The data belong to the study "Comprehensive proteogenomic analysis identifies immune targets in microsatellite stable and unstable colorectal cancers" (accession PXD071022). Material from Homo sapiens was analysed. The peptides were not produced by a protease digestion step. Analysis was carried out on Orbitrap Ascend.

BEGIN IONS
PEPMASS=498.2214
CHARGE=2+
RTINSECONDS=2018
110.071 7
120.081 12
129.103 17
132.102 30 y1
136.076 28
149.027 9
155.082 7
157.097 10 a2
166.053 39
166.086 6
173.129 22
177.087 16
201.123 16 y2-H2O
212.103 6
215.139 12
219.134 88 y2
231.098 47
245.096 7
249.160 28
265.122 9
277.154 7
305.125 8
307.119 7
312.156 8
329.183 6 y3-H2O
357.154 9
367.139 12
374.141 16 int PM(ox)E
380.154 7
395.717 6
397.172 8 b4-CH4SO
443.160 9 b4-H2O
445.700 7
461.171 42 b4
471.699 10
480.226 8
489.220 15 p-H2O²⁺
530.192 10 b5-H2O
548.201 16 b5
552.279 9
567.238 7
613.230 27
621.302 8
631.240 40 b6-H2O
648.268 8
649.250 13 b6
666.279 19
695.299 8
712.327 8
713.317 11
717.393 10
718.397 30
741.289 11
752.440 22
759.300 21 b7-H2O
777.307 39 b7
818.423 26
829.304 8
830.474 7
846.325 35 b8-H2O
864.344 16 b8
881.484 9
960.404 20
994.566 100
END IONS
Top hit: SPM(ox)ESTQSL (firm)
PTMs: oxidation on M3; Elemental formula: C39H66N10O18S; Error: +0.5 ppm; Intensity explained: 38%; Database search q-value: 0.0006; From protein: Rab11 family-interacting protein 4 (RAB11FIP4, Q86YS3); Protein positions: 157-165; Protein's organism: Homo sapiens; Precursor neutral mass: 994.428 Da; Residues the ladder does not order: S1-E4